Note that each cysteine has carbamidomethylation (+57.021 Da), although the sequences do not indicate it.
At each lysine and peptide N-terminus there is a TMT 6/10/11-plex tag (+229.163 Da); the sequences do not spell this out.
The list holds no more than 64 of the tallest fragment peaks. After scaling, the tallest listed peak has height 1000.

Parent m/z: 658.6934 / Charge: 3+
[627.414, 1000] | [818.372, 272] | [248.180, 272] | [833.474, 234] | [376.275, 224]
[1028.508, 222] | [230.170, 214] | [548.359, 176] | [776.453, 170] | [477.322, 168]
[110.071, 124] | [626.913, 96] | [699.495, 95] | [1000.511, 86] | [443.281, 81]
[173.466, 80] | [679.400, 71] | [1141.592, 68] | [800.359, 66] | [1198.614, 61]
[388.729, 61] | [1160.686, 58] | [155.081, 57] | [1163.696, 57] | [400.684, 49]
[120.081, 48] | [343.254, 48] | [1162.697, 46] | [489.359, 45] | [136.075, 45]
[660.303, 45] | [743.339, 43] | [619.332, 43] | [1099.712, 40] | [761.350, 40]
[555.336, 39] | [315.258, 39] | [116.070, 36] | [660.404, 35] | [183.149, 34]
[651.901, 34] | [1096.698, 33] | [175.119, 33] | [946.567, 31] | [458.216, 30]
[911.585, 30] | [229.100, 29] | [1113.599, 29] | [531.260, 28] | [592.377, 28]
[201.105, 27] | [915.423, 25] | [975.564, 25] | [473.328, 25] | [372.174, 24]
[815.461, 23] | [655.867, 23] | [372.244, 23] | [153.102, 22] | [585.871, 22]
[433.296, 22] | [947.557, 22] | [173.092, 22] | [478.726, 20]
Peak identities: y1 (376.275), y2 (477.322), y3 (548.359), y4 (679.400), y5 (776.453), y5(2+) (388.729), y6 (833.474), b3 (531.260), b4 (660.303), b5 (761.350), b6 (818.372), b7 (915.423), b8 (1028.508), b9 (1141.592), b10 (1198.614), y6-18 (815.461), b5-18 (743.339), b6-18 (800.359), a8 (1000.511), a9 (1113.599), tag ion (230.170)
Suggested sequence: DGEETGPLIGPMATK
Chance of being right: 0.99
Intensity explained: 44%
Protein match: Putative UPF0673 membrane protein (CTHT_0029170, G0S829)
Neutral mass: 1973.058 Da

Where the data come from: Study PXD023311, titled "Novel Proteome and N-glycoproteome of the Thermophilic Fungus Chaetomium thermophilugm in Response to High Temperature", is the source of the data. Species: Thermochaetoides thermophila. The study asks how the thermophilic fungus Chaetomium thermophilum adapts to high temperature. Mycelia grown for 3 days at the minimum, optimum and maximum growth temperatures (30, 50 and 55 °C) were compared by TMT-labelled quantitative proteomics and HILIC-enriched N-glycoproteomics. The sample: strain: CGMCC 3.17990; material: mycelium; medium: CCM medium; time: 3 days growth; temperature: 30, 50 and 55 °C mixed in one TMT set; fraction: 10. enzyme=trypsin. The measurements used Q Exactive Plus as the mass spectrometer and HCD for fragmentation.